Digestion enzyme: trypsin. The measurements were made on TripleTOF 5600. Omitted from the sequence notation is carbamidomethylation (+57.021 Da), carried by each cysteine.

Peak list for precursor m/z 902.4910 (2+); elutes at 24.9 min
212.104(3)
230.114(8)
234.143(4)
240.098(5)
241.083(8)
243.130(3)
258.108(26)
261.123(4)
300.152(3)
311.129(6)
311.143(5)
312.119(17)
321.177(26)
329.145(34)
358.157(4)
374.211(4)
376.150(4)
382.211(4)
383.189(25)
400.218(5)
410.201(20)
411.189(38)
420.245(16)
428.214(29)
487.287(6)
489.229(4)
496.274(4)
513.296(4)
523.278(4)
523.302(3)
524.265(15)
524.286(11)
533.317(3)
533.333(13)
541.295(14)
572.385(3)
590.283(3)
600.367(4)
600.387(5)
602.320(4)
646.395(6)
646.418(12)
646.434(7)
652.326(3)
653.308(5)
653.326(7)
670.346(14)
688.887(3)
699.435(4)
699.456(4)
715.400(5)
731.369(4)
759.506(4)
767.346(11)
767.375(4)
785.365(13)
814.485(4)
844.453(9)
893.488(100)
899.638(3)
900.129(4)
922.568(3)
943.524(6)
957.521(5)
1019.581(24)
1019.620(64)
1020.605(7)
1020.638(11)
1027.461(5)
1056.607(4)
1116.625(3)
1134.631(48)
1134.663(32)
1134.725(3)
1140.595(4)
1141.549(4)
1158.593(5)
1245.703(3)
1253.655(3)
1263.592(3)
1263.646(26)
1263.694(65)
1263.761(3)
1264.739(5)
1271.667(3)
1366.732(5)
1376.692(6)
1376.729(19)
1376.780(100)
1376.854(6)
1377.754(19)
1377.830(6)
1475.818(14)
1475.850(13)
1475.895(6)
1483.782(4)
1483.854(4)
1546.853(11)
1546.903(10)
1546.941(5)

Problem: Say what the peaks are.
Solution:
- 1376.78: y12
- 893.49: prec-H2O²⁺
- 1263.69: y11
- 1019.62: y9
- 1134.63: y10
- 411.19: b4-NH3
- 329.15: b3
- 428.21: b4
- 321.18: y3
- 258.11: b2
- 410.20: b4-H2O
- 312.12: b3-NH3
- 420.25: y4
- 524.27: b5-NH3
- 541.30: b5
- 670.35: b6
- 785.37: b7
- 1475.85: y13
- 533.33: y5
- 646.42: y6
- 1546.85: y14
- 767.35: b7-H2O
- 230.11: a2
- 241.08: b2-NH3
- 311.13: b3-H2O
- 653.31: b6-NH3
- 400.22: a4
- 1366.73: b12-H2O
- 240.10: b2-H2O
- 1027.46: b9-H2O
- 1483.78: b13
- 759.51: y7
- 523.28: b5-H2O
- 1141.55: b10-NH3
- 234.14: y2
- 261.12: internal-PY
- 376.15: internal-DPY
- 688.89: y12²⁺
- 922.57: y8
- 1271.67: b11
- 652.33: b6-H2O
- 1116.63: y10-H2O
- 1253.66: b11-H2O

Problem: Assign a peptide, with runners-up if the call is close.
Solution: QEAVLEDPYILLVSSK
How sure: 99%